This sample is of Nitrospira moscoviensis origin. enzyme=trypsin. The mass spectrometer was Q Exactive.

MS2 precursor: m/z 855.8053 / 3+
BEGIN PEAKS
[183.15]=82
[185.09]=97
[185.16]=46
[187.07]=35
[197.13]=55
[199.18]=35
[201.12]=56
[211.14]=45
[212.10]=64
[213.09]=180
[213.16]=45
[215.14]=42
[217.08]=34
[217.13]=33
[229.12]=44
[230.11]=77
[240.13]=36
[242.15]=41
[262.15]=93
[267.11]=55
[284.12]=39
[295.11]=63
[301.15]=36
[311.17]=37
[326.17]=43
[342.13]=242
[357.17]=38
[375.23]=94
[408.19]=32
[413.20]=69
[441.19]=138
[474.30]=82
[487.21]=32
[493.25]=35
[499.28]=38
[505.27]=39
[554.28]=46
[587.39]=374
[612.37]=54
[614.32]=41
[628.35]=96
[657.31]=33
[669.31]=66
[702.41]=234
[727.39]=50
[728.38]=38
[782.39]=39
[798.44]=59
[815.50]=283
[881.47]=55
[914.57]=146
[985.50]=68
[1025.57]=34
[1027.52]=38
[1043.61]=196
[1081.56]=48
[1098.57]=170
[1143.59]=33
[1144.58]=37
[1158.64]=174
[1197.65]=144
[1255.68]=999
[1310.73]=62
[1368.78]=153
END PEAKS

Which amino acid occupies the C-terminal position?
Arginine [R].

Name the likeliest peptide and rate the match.
LKEAGLDATQAVLPDEVLDLVISR
ID confidence: near certain, 99%

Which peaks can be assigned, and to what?
183.15 = int LP-CO, 185.09 = int PD-CO, 185.16 = int VL-CO, 187.07 = int DA, 201.12 = int IS, 211.14 = int LP, 212.10 = int TQ-H2O, 213.09 = int PD, 213.16 = int VL, 229.12 = int LD, 230.11 = int TQ, 242.15 = int AGL, 262.15 = y2, 301.15 = int ATQ, 326.17 = int LPD, 342.13 = int PDE, 357.17 = int AGLD, 375.23 = y3, 441.19 = int PDEV, 474.30 = y4, 499.28 = b5, 505.27 = b10-H2O^2, 554.28 = int PDEVL, 587.39 = y5, 612.37 = b6, 628.35 = y11^2, 669.31 = int PDEVLD, 702.41 = y6, 727.39 = b7, 798.44 = b8, 815.50 = y7, 881.47 = b9-H2O, 914.57 = y8, 1025.57 = y19-NH3^2, 1043.61 = y9, 1081.56 = b11-NH3, 1098.57 = b11, 1158.64 = y10, 1197.65 = b12, 1255.68 = y11, 1310.73 = b13, 1368.78 = y12

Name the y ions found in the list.
y2, y3, y4, y5, y6, y7, y8, y9, y10, y11 and y12.

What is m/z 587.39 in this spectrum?
m/z 587.39 represents y5, namely the last 5 residues (LVISR), charge 1+.

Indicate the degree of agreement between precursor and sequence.
Expected m/z 855.8093; deviation -4.7 ppm.

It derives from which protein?
Lon protease (lon, A0A0K2GCP9), residues 513 to 536.